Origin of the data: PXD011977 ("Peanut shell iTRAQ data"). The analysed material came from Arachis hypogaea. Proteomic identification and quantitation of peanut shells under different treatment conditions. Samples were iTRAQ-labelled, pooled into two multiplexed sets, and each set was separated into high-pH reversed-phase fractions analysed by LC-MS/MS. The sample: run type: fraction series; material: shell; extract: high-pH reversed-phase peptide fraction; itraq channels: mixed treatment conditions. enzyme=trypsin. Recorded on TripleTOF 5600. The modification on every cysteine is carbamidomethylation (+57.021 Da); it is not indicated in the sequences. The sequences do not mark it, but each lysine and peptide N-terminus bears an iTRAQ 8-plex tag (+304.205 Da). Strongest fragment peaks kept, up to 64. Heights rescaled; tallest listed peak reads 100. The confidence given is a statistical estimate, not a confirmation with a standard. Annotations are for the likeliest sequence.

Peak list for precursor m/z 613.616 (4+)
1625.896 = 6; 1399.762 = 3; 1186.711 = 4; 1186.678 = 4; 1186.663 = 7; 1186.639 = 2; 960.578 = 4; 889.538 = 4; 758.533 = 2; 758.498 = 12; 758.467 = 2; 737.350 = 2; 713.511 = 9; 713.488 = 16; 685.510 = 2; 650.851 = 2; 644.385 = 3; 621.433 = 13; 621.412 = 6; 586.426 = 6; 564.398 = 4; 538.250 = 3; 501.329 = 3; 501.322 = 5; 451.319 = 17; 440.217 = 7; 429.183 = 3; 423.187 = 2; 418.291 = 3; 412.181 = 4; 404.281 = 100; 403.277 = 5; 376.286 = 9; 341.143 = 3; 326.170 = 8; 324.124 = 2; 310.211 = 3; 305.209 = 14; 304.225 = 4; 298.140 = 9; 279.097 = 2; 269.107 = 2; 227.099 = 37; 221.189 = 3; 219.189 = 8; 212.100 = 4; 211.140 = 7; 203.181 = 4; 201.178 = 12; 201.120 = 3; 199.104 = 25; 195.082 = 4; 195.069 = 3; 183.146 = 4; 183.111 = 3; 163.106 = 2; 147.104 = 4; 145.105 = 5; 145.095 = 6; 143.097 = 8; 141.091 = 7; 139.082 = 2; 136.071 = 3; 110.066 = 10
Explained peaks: 451.319 [y1], 564.398 [y2], 621.433 [y3], 758.498 [y4], 889.538 [y5], 960.578 [y6], 1186.663 [y8], 650.851 [y9++], 1399.762 [y10], 404.281 [b1], 501.329 [b2], 713.488 [b4], 376.286 [a1], 586.426 [a3], 269.107 [internal-MH], 298.140 [internal-PEA], 310.211 [internal-PLV], 326.170 [internal-PEV], 412.181 [internal-NPEA], 429.183 [internal-PEAM], 440.217 [internal-PEVN]
Putative peptide: VPLVIPEVNPEAMHGIK
Estimated confidence: almost certain, 99%
Lower-ranked matches: nothing close
Monoisotopic mass: 2450.4181 Da | Intensity explained: 48% | Backbone bonds with an ion: 12 of 16 | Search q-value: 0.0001